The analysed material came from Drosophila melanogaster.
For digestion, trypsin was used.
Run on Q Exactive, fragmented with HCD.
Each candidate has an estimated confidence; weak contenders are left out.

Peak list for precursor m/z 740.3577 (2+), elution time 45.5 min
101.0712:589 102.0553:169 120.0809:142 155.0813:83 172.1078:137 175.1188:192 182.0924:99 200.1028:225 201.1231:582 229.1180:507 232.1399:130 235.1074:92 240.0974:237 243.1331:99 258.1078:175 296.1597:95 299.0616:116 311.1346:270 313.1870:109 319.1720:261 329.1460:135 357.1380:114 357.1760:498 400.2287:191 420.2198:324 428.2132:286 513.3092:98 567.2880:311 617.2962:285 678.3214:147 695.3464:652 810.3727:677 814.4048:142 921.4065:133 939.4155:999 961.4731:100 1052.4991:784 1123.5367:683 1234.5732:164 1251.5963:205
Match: VEQALEDQFTSGR
Confidence: 99%
Modified residues: none
Calculated mass: 1478.7001 Da
Share of listed intensity explained: 90%
Protein match: Small ribosomal subunit protein eS8 (RpS8, Q8MLY8)
Species: Drosophila melanogaster
Neutral mass: 1478.701 Da
Order not shown by the fragments: V1-E2
Fragment matches:
y_1	175.1188
y_2	232.1399
y_3	319.1720
y_4	420.2198
y_5	567.2880
y_6	695.3464
y_7	810.3727
y_8	939.4155
y_9	1052.4991
y_10	1123.5367
y_11	1251.5963
b_2	229.1180
b_3	357.1760
b_4	428.2132
y_6-NH3	678.3214
y_8-H2O	921.4065
y_11-NH3	1234.5732
y_11-H2O²⁺	617.2962
a_2	201.1231
internal QA-CO	172.1078
internal QA	200.1028
internal EQ-H2O	240.0974
internal LE	243.1331
internal EQ	258.1078
internal EQA-H2O	311.1346
internal QAL	313.1870
internal EQA	329.1460
Imm-Q	101.0712
Imm-E	102.0553
Imm-F	120.0809